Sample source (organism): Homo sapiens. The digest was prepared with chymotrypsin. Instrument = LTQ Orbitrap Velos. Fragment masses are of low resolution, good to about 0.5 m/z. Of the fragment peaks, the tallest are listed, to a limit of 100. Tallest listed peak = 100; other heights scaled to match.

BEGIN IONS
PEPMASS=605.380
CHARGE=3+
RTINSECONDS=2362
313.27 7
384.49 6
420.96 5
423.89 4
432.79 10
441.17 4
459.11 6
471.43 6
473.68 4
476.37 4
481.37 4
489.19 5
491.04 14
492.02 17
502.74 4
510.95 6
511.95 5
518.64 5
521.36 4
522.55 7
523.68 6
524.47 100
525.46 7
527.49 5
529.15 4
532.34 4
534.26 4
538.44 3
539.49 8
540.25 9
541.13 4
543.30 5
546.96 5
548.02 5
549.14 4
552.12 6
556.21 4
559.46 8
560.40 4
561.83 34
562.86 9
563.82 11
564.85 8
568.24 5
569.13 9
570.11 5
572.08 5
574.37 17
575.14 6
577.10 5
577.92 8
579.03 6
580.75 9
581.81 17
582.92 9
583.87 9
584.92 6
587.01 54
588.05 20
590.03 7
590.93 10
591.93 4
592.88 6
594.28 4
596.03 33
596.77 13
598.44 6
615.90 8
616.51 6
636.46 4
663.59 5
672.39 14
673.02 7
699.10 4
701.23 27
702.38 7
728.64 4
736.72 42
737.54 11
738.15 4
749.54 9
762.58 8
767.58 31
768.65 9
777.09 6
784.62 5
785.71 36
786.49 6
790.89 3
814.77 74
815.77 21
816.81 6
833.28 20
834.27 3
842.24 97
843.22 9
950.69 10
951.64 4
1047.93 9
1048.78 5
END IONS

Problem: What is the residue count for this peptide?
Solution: Length: 16 residues.

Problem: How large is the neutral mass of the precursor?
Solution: 1813.118 Da, where the mass equals 3 times (m/z − 1.00728).

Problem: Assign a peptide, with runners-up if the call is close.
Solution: {"EVVRGLLPPLRIPELL": "99%"}

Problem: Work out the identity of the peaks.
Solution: {"b8++": 432.79, "y4+": 471.43, "y9++": 524.47, "b15+++": 561.83, "y10++": 580.75, "b11++": 615.90, "b12++": 672.39, "b7-H2O+": 749.54, "b7+": 767.58, "b7+ M+1": 768.65, "b14++": 785.71, "b15++": 842.24, "y8+": 950.69, "y8+ M+1": 951.64}

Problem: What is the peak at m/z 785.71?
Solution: The ion observed at m/z 785.71 is b14++. It represents the first 14 residues (EVVRGLLPPLRIPE), charge 2+.

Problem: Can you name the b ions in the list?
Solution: b7, b8, b11, b12, b14 and b15.

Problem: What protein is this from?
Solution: RNA-binding protein 42 (RBM42, Q9BTD8), residues 303 to 318.

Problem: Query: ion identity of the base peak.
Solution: At m/z 524.47: y9++, corresponding to the last 9 residues (PPLRIPELL), charge 2+.